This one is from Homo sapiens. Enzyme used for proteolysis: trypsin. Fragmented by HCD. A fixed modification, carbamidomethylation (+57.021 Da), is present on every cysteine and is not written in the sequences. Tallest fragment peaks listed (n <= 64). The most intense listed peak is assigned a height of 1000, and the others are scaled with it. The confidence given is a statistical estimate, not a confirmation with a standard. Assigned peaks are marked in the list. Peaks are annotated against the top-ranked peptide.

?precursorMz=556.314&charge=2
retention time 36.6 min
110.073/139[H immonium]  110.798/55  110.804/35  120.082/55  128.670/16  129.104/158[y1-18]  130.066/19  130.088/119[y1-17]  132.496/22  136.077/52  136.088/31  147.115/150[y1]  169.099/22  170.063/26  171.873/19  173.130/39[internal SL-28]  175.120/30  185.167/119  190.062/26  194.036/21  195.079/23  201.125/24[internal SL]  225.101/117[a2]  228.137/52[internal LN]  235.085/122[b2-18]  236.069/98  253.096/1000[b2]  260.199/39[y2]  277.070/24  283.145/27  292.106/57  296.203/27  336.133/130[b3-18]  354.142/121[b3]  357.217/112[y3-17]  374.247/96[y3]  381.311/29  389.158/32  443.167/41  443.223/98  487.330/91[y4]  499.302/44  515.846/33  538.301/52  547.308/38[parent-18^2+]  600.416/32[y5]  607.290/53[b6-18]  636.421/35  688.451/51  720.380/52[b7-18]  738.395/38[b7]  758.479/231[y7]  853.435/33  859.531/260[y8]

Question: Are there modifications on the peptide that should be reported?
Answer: None to report.

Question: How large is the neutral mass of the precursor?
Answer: Applying (m/z − 1.00728) × 2 yields 1110.613 Da.

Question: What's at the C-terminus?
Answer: Lysine (K).

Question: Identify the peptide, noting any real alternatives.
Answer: DHTASLLNLK
Reliability: secure, 99%
Not ruled out: -

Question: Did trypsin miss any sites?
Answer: Missed cleavages: none.

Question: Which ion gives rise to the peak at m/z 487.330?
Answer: m/z: 487.330 | Ion: y4 | Description: the last 4 residues (LNLK), charge 1+